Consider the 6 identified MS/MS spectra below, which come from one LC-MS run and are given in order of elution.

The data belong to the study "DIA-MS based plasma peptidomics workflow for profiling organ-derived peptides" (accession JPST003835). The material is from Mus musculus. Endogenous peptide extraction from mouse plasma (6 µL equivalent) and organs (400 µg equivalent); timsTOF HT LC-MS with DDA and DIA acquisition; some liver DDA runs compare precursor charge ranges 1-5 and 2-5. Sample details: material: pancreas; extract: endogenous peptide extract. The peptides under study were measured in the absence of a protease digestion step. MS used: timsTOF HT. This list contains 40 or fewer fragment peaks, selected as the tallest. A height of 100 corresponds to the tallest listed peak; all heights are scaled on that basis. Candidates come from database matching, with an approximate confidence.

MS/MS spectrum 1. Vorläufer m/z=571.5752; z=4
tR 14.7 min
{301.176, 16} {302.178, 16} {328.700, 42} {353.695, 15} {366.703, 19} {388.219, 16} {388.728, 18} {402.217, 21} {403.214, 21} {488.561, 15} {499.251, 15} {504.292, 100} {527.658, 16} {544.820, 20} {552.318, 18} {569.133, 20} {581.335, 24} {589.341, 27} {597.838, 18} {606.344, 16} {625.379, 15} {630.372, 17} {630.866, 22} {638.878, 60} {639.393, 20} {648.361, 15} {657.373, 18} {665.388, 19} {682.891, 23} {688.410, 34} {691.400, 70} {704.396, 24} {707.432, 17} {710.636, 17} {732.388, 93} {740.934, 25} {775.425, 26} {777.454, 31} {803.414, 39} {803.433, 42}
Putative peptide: ALRYPMAVGLNKGHKVTKNVS
Est. probability: 0.90
Alternative assignments: none close
Matched peaks:
m/z 301.176: b5++
m/z 366.703: b6++
m/z 402.217: b7++
m/z 504.292: b4
m/z 597.838: y11-NH3++
m/z 606.344: y11++
m/z 648.361: y18+++
m/z 682.891: y13-NH3++
m/z 691.400: y13++
m/z 704.396: a6
m/z 732.388: b6
m/z 740.934: y14++
m/z 775.425: a7
m/z 803.414: b7

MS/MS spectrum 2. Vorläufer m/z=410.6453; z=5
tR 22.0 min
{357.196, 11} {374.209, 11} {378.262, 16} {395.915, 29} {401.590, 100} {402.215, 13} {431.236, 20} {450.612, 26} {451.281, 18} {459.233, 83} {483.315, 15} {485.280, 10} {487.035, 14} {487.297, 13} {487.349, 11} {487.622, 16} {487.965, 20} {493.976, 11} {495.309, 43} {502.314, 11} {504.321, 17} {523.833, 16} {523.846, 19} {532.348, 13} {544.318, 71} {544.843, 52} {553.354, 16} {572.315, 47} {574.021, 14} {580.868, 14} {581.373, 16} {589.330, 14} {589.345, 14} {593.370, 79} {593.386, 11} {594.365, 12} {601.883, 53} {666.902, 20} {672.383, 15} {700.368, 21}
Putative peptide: SSRAGLQFPVGRVHRLLR
Est. probability: 0.90
Alternative assignments: none close
Matched peaks:
m/z 401.590: y10+++
m/z 402.215: b4
m/z 431.236: a5
m/z 450.612: y11+++
m/z 459.233: b5
m/z 495.309: y8-NH3++
m/z 544.318: a6
m/z 544.843: y9-NH3++
m/z 553.354: y9++
m/z 572.315: b6
m/z 593.370: y10-NH3++
m/z 601.883: y10++
m/z 666.902: y11-NH3++
m/z 700.368: b7

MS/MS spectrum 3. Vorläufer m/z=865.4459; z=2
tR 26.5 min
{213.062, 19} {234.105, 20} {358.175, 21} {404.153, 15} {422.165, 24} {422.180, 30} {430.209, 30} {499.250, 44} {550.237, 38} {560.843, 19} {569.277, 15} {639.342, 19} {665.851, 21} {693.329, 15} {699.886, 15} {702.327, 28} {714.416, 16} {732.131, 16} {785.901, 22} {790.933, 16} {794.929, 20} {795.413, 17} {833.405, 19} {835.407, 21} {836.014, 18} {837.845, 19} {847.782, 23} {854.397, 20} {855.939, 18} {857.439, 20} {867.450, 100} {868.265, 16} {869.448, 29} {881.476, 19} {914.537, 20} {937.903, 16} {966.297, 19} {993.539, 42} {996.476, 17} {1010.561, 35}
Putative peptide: QLQEGKNVIGLQMGTN
Est. probability: 0.90
Alternative assignments: none close
Matched peaks:
m/z 234.105: y2
m/z 404.153: y4-H2O
m/z 422.165: y4
m/z 430.209: int(GLQM)
m/z 499.250: b4
m/z 550.237: y5
m/z 702.327: y7-H2O
m/z 833.405: y8
m/z 993.539: b9-NH3
m/z 1010.561: b9

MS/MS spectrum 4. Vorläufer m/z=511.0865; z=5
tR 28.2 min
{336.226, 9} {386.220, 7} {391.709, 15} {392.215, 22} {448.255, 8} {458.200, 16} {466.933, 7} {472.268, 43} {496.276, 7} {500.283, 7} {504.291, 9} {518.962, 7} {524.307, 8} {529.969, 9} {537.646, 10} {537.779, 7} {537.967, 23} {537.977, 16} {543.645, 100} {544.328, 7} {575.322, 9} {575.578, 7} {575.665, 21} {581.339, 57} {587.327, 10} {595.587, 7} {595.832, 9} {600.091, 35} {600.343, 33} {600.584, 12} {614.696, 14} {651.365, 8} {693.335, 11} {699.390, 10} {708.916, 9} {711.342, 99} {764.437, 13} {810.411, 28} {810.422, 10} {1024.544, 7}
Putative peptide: GPVREGDVLTLLESEREARRLR
Est. probability: 0.90
Alternative assignments: none close
Matched peaks:
m/z 336.226: y5++
m/z 458.200: int(REGD)
m/z 472.268: y11+++
m/z 543.645: y13+++
m/z 581.339: y14+++
m/z 693.335: b7-H2O
m/z 699.390: y11-NH3++
m/z 711.342: b7
m/z 764.437: y12++
m/z 810.411: b8
m/z 1024.544: b10

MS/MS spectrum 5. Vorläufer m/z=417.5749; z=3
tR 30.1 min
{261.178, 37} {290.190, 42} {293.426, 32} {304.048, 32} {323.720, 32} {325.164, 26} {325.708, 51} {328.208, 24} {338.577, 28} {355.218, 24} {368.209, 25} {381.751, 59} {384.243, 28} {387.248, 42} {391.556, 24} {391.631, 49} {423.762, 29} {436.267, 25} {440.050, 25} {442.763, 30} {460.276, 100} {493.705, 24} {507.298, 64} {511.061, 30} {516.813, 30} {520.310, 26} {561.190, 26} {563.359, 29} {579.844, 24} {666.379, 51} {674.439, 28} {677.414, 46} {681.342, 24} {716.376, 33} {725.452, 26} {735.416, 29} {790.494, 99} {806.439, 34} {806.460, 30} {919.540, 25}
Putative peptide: GHKLGLALELEA
Est. probability: 0.90
Alternative assignments: none close
Matched peaks:
m/z 436.267: b4
m/z 460.276: b9++
m/z 516.813: b10++
m/z 520.310: y10-NH3++
m/z 677.414: b7
m/z 790.494: b8
m/z 919.540: b9

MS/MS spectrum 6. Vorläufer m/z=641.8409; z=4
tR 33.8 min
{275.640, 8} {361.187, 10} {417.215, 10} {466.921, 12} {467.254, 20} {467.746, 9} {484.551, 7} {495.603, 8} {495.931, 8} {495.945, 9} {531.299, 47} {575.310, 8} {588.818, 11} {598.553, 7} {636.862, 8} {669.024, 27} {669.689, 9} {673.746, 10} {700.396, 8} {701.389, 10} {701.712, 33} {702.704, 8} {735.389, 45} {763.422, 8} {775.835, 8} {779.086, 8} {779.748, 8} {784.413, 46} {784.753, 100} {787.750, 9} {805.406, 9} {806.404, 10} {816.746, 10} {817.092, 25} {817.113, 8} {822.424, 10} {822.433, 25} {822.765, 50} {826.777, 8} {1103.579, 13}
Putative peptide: VNFTVDQIRAIMDKKANIRNMS
Est. probability: 0.90
Alternative assignments: none close
Matched peaks:
m/z 361.187: b3
m/z 467.254: y8++
m/z 531.299: y9++
m/z 588.818: y10++
m/z 701.712: y18+++
m/z 735.389: y19+++
m/z 784.413: y20+++
m/z 784.753: y20+++ iso1
m/z 805.406: y7
m/z 822.433: y21+++
m/z 822.765: y21+++ iso1